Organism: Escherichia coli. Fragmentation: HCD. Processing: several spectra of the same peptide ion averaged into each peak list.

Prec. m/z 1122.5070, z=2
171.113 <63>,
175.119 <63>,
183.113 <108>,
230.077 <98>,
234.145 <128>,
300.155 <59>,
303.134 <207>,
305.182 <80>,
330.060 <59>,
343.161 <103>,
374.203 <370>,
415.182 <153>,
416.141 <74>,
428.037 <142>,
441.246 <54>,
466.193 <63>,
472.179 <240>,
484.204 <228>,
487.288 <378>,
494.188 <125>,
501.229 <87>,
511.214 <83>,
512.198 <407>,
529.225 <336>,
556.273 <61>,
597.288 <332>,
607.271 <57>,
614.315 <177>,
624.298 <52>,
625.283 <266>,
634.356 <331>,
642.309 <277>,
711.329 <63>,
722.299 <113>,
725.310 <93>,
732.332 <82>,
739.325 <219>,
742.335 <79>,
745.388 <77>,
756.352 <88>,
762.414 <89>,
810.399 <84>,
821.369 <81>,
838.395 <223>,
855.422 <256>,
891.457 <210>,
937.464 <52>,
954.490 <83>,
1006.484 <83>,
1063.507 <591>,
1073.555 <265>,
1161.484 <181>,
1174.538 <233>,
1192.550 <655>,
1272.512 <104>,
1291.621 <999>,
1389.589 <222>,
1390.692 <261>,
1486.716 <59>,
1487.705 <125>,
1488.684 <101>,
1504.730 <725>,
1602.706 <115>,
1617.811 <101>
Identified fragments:
ion	m/z
y2	234.145
y3	305.182
y4	472.179
y6	732.332
y10	1161.484
y12	1389.589
y14	1602.706
b2	171.113
b3	300.155
b4	415.182
b5	529.225
b6	642.309
b7	756.352
b8	855.422
b9	954.490
y4-H3PO4	374.203
y5-H3PO4	487.288
y6-H3PO4	634.356
y7-H3PO4	762.414
y8-H3PO4	891.457
y9-H3PO4	1006.484
y10-H3PO4	1063.507
y11-H3PO4	1192.550
y11-H2O	1272.512
y12-H3PO4	1291.621
y13-H3PO4	1390.692
y14-H3PO4	1504.730
y15-H3PO4	1617.811
b5-H2O	511.214
b5-NH3	512.198
b6-H2O	624.298
b6-NH3	625.283
b7-NH3	739.325
b8-NH3	838.395
b9-NH3	937.464
a5	501.229
a6	614.315
int. DN	230.077
int. DNI	343.161
int. GEDN	416.141
int. NINV	441.246
Possible sequences:
#1 LGEDNINVVEGN(deam)EQFIS(ph)ASK (confidence 0.98)
Mods: deamidation on N12 and phosphorylation on S17
Share of listed intensity explained: 76%